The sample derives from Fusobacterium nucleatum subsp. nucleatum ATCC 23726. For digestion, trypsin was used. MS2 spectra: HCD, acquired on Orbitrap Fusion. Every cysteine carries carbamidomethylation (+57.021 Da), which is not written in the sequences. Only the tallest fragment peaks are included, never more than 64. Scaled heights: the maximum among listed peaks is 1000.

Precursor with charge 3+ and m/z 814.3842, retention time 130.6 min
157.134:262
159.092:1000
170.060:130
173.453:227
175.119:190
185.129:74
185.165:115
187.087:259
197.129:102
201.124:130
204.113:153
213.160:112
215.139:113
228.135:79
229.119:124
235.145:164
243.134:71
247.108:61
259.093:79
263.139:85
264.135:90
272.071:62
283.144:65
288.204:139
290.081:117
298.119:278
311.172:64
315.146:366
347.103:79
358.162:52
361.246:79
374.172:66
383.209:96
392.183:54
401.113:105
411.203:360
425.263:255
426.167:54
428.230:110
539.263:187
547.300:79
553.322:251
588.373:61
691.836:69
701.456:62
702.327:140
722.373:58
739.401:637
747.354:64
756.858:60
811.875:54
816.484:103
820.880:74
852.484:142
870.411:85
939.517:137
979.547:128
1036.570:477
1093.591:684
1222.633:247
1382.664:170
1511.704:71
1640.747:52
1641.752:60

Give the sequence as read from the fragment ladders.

Precursor (3+) at m/z 814.3842: neutral mass 2440.131 Da.

y-ion series, C-terminus onward, starting at 19.018 (water plus a proton):
y1 175.119: +156.101 = R
y2 288.204: +113.085 = L/I
y3 425.263: +137.059 = H
y4 553.322: +128.059 = Q
y5 739.401: +186.079 = W
y6 852.484: +113.083 = L/I
y7 939.517: +87.033 = S
y8 1036.570: +97.053 = P
y9 1093.591: +57.021 = G
y10 1222.633: +129.042 = E
y11 1382.664: +160.031 = C(+57.02)
y12 1511.704: +129.040 = E
y13 1640.747: +129.043 = E
Final y -> MH+: 800.39 = a stretch that the mass alone does not identify

In the b series, reading runs from the N-terminus and begins at a proton (1.007):
b? 411.203: +410.196 = a stretch that the mass alone does not identify
b? 539.263: +128.060 = Q
b? 702.327: +163.064 = Y

Between the cleavages of b 702.327 and y 1640.747, by the precursor mass: 99.07 = V

Result: <410.196>QYVEECEGPSLWQHLR, incomplete where a mass is shown. L is written for L/I.

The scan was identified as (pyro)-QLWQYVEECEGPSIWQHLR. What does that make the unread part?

410.196: (pyro)-QLW, 410.195 by calculation
The peptide's calculated mass is 2440.127 Da.

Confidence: 0.98
Explained peaks: imm W = 159.092, y9 = 1093.591, y5 = 739.401, y8 = 1036.570, internal WQ = 315.146, b3 = 411.203, y3 = 425.263, y4 = 553.322, y10 = 1222.633, y1 = 175.119, b4 = 539.263, y11 = 1382.664, internal YV-28 = 235.145, y6 = 852.484, b5 = 702.327, y2 = 288.204, y7 = 939.517, internal SI = 201.124, internal VE = 229.119, internal EC = 290.081, internal LWQ = 428.230, a2 = 197.129, a3 = 383.209, y14^2+ = 870.411, internal YV = 263.139, y9^2+ = 547.300, internal CEG = 347.103, internal EE = 259.093, y13^2+ = 820.880, y12 = 1511.704, y11^2+ = 691.836, internal YVE-18 = 374.172, y12-18^2+ = 747.354, internal EC-18 = 272.071, y13 13C = 1641.752, y5-17 = 722.373, y13-18^2+ = 811.875, internal YVE = 392.183, y13 = 1640.747, internal VEE = 358.162